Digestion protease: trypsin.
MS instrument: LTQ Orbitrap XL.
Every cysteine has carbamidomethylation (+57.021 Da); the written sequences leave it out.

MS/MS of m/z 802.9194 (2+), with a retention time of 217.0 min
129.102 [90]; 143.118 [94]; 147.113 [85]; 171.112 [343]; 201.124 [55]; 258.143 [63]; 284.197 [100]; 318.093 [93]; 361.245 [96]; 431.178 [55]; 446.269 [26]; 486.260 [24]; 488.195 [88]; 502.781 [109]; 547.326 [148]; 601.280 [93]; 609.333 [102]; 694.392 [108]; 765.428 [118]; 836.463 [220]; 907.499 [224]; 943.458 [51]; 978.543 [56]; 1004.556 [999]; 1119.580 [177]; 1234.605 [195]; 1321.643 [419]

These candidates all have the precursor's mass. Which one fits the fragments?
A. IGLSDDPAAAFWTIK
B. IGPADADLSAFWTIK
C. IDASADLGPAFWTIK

A, namely IGLSDDPAAAFWTIK.

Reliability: high, 99%
Annotation: y(1)-H2O 129.10 | a(2) 143.12 | y(1) 147.11 | b(2) 171.11 | int LS 201.12 | int GLS 258.14 | b(3) 284.20 | int SDD 318.09 | y(3) 361.25 | int LSDD 431.18 | b(5) 486.26 | y(9)++ 502.78 | y(4) 547.33 | b(6) 601.28 | y(5) 694.39 | y(6) 765.43 | y(7) 836.46 | y(8) 907.50 | y(9) 1004.56 | y(10) 1119.58 | y(11) 1234.61 | y(12) 1321.64